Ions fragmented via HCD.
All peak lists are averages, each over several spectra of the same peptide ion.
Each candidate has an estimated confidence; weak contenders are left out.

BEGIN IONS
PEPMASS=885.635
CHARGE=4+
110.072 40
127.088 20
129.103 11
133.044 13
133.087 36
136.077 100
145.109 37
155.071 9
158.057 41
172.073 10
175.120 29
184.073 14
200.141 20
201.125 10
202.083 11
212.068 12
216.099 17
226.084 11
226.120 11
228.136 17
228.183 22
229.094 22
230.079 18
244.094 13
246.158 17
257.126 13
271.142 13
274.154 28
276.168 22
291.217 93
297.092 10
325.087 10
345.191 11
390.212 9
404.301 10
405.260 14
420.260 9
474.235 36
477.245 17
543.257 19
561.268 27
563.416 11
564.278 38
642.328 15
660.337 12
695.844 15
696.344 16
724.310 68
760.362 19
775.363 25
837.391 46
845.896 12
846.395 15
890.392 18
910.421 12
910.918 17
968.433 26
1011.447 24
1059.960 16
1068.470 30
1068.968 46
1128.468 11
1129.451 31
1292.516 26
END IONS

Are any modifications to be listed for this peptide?
Yes. Reportable: an iTRAQ 4-plex tag on the N-terminus, an iTRAQ 4-plex tag on K10, carbamidomethylation on C20 and carbamidomethylation on C23.

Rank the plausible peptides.
[iTRAQ4plex]-EAESVDDNNK[iTRAQ4plex]EGNESDNIYC[Carbamidomethyl]MLC[Carbamidomethyl]SSNTR
Confidence: 99%
Lower-ranked matches: n/a

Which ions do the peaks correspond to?
imm. Y	136.077
y6	724.310
b17²⁺ iso1	1068.968
y7	837.391
y5	564.278
tag ion	145.109
b3	474.235
b17²⁺	1068.470
y1	175.120
b1	274.154
b4	561.268
y8	968.433
b6	775.363
b16²⁺	1011.447
int. NN	229.094
y2	276.168
int. NI-CO	200.141
b4-H2O	543.257
b11²⁺	760.362
b7	890.392
int. DN	230.079
b14²⁺ iso1	910.918
int. NT	216.099
int. NI	228.136
a1	246.158
y4	477.245
b17-NH3²⁺	1059.960
b10²⁺ iso1	696.344
b5-H2O	642.328
b10²⁺	695.844
b13²⁺ iso1	846.395
int. SN-H2O	184.073
imm. C(cam)	133.044
int. NE	244.094
b14²⁺	910.421
b5	660.337
b13²⁺	845.896
int. NE-H2O	226.084
y9	1128.468
int. SN	202.083
b2	345.191
int. GN	172.073
y3	390.212

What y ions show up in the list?
y1, y2, y3, y4, y5, y6, y7, y8 and y9.

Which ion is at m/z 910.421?
The identity of the m/z 910.421 peak is b14²⁺: the first 14 residues (EAESVDDNNKEGNE), charge 2+.

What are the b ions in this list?
b1, b2, b3, b4, b5, b6, b7, b10, b11, b13, b14, b16 and b17.